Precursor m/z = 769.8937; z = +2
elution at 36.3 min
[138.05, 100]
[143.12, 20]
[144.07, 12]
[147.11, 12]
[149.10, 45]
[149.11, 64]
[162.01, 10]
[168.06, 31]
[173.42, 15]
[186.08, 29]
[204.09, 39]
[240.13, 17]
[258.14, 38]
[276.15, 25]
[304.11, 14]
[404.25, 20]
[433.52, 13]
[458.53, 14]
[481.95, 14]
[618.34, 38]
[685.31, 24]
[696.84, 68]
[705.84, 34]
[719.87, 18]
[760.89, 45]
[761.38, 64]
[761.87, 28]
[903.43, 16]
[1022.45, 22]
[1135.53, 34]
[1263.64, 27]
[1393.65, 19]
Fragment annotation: [(147.11, "y_1"), (258.14, "y_2-18"), (276.15, "y_2"), (304.11, "b_3"), (404.25, "y_3"), (618.34, "y_10(2+)"), (696.84, "b_12(2+)"), (760.89, "p-18(2+)"), (761.38, "p-17(2+)"), (1022.45, "b_9"), (1135.53, "b_10"), (1263.64, "b_11")]
Sequence: TSDAAYREQLKEK
Confidence: 90%
Elemental formula: C65H107N19O24
Calculated mass: 1537.7736 Da
Error: -0.5 ppm
Explained intensity: 42%
Cleavages seen: 5 of 12
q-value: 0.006
Source protein: TRAP transporter solute receptor, DctP family (CLOSTASPAR_00037, C0CSU3)
Location: 328-340
Taxon: [Clostridium] asparagiforme
Measured neutral mass: 1537.773 Da

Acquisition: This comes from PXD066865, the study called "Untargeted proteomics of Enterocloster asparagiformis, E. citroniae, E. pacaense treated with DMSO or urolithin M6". Recorded for this sample: material: cell lysate; treatment: vehicle (DMSO); time: 4 h. Cleaved with trypsin. Mass spectrometer used: Orbitrap Fusion.